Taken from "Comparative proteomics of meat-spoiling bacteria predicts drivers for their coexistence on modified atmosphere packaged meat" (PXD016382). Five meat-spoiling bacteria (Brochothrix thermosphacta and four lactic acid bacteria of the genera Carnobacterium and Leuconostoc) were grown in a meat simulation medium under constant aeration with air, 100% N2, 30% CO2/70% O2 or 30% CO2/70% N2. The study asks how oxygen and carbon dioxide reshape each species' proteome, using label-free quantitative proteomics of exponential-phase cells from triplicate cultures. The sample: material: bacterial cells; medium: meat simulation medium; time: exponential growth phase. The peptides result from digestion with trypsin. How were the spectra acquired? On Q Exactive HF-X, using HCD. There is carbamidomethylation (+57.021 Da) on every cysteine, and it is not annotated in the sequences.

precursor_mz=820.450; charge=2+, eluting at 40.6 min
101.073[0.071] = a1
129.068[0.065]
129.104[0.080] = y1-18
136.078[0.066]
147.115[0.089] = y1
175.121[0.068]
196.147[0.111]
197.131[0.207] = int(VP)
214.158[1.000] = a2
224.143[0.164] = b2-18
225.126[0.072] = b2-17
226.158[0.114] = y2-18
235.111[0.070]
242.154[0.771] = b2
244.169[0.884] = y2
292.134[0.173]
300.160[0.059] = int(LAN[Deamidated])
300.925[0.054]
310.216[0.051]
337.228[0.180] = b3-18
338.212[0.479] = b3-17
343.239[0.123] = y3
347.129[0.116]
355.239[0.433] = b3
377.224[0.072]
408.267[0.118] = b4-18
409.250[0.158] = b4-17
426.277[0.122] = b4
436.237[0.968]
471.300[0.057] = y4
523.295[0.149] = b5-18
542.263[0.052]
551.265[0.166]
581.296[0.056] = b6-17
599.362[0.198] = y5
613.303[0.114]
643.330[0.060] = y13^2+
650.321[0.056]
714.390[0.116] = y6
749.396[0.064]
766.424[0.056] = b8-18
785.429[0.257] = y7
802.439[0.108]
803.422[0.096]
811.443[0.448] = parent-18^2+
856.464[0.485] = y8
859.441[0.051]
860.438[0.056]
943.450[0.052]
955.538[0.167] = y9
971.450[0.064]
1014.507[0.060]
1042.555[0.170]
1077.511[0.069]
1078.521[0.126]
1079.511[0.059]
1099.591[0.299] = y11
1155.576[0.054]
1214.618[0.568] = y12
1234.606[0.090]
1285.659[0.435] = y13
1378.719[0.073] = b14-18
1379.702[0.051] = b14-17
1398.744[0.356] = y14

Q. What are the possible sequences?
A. QILAN[Deamidated]GSVAADQQVPK
Posterior probability: 0.99
Alternative assignments: none found